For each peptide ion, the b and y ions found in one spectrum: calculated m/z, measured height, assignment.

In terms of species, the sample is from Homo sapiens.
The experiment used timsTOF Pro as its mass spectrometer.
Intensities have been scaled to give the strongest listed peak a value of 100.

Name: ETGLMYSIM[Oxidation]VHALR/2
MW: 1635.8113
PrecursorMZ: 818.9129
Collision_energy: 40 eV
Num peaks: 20
231.098 44 b2
288.119 32 b3
288.203 29 y2
359.240 31 y3
401.203 70 b4
496.299 100 y4
532.244 38 b5
595.367 57 y5
695.307 19 b6
742.403 82 y6
855.487 37 y7
895.423 5 b8
942.519 40 y8
1042.458 13 b9
1105.582 24 y9
1141.527 11 b10
1236.623 13 y10
1278.586 6 b11
1349.623 27 b12
1406.728 5 y12

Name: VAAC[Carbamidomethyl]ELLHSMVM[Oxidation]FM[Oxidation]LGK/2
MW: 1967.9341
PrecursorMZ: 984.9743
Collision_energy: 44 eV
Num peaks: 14
317.218 39 y3
464.254 18 y4
531.223 100 b5
611.322 87 y5
644.307 97 b6
757.391 41 b7
758.358 75 y6
857.426 75 y7
894.450 72 b8
988.466 41 y8
1075.498 18 y9
1112.523 39 b10
1211.591 74 b11
1212.557 69 y10

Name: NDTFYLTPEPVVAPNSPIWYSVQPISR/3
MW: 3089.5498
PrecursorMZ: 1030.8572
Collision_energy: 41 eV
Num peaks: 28
230.077 67 b2
331.125 6 b3
375.235 31 y3
472.288 83 y4
478.193 17 b4
568.298 42 y9++
600.346 33 y5
641.257 28 b5
673.367 42 y11++
699.415 24 y6
716.883 17 y12++
754.341 36 b6
786.447 100 y7
822.431 63 y14++
855.388 36 b7
857.949 24 y15++
907.483 36 y16++
949.510 29 y8
1005.544 24 y18++
1070.065 34 y19++
1081.484 6 b9
1118.592 47 y20++
1135.589 21 y9
1169.115 46 y21++
1277.605 24 b11
1376.673 14 b12
1447.710 12 b13
1643.854 12 y14

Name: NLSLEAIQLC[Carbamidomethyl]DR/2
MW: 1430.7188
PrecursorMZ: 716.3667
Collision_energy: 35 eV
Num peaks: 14
228.134 54 b2
290.146 48 y2
428.250 30 b4
450.177 70 y3
557.293 81 b5
563.261 68 y4
628.330 37 b6
691.319 92 y5
741.414 87 b7
804.403 100 y6
875.440 92 y7
1004.483 83 y8
1117.567 55 y9
1204.599 29 y10

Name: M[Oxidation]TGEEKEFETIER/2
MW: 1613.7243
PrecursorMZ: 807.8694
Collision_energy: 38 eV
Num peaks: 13
304.162 79 y2
435.154 56 b4
518.293 70 y4
564.197 96 b5
647.336 71 y5
692.292 61 b6
794.404 49 y6
821.335 100 b7
923.447 78 y7
968.403 53 b8
1051.542 51 y8
1180.584 45 y9
1440.620 52 b12

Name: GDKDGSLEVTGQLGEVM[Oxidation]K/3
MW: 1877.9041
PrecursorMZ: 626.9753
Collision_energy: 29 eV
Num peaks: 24
294.148 37 y2
393.217 37 y3
401.682 48 b8++
410.715 51 y7++
416.178 58 b4
439.226 56 y8++
473.199 70 b5
489.750 39 y9++
501.741 97 b10++
539.284 54 y10++
560.231 100 b6
579.281 87 y5
594.281 70 b12++
650.823 24 b13++
673.315 12 b7
692.365 56 y6
802.358 44 b8
820.423 33 y7
877.445 58 y8
901.426 82 b9
978.492 46 y9
1002.474 29 b10
1059.495 43 b11
1077.561 26 y10